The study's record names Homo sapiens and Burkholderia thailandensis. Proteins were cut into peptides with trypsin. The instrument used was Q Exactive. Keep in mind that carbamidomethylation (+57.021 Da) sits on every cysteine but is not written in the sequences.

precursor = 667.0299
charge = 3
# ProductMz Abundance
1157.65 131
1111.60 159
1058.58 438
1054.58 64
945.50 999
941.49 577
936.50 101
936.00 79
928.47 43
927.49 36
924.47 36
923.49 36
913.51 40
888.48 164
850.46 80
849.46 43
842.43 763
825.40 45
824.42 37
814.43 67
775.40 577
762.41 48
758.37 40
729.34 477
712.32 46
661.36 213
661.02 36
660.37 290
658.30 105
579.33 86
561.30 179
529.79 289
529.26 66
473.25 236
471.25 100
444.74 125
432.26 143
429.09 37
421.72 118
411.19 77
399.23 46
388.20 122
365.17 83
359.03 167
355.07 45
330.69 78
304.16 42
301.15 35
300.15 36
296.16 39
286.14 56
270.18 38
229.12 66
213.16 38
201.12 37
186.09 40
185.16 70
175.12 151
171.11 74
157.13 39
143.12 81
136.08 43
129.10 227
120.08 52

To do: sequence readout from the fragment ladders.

Precursor m/z = 667.0299, charge = 3+, neutral mass = 1998.068 Da.

For the y series, read from the C-terminus and start from water plus a proton (19.018):
y1 175.12: +156.10 = R
y2 304.16: +129.04 = E
y3 432.26: +128.10 = K
y4 561.30: +129.04 = E
y5 660.37: +99.07 = V
y6 775.40: +115.03 = D
y7 888.48: +113.08 = L/I
y8 945.50: +57.02 = G
y9 1058.58: +113.08 = L/I
y10 1157.65: +99.07 = V
From the final y ion to the full peptide (MH+): 841.43 = unidentified residues

The b series goes from the N-terminus, and its starting value is a proton (1.007):
b 301.15: +300.14 = unidentified residues
b 529.26: +228.11 = a mass that would fit D + L/I, or E + V, or M + P
b 658.30: +129.04 = E
b 729.34: +71.04 = A
b 842.43: +113.09 = L/I
b 941.49: +99.06 = V
b 1054.58: +113.09 = L/I
b 1111.60: +57.02 = G

So far the sequence reads (300.14 Da)(228.11 Da)EALVLGLDVEKER, with masses in place of the unread parts. Each L may be isoleucine.

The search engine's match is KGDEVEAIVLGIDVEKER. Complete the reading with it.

300.14: KGD, 300.143 by calculation
228.11: EV, 228.111 by calculation
Peptide mass: 1998.063 Da (calculated).

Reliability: 99%
Assignments: internal-LG-CO (143.12), internal-LG (171.11), y1 (175.12), internal-IV-CO (185.16), internal-EV-CO (201.12), internal-IV (213.16), internal-EV (229.12), internal-VLG (270.18), internal-GID (286.14), internal-VEA (300.15), b3 (301.15), y2 (304.16), y5^2 (330.69), b7^2 (365.17), y6^2 (388.20), internal-LGID (399.23), b8^2 (421.72), y3 (432.26), y7^2 (444.74), b9^2 (471.25), y8^2 (473.25), b5 (529.26), y9^2 (529.79), y4 (561.30), y10^2 (579.33), b6 (658.30), y5 (660.37), prec-H2O^3 (661.02), prec-NH3^3 (661.36), b7-NH3 (712.32), b7 (729.34), y6-NH3 (758.37), y6 (775.40), a8 (814.43), b8-H2O (824.42), b8-NH3 (825.40), b8 (842.43), y7 (888.48), b9-H2O (923.49), b9-NH3 (924.47), y8-H2O (927.49), y8-NH3 (928.47), y17^2 (936.00), y17^2 isotope (936.50), b9 (941.49), y8 (945.50), b10 (1054.58), y9 (1058.58), b11 (1111.60), y10 (1157.65)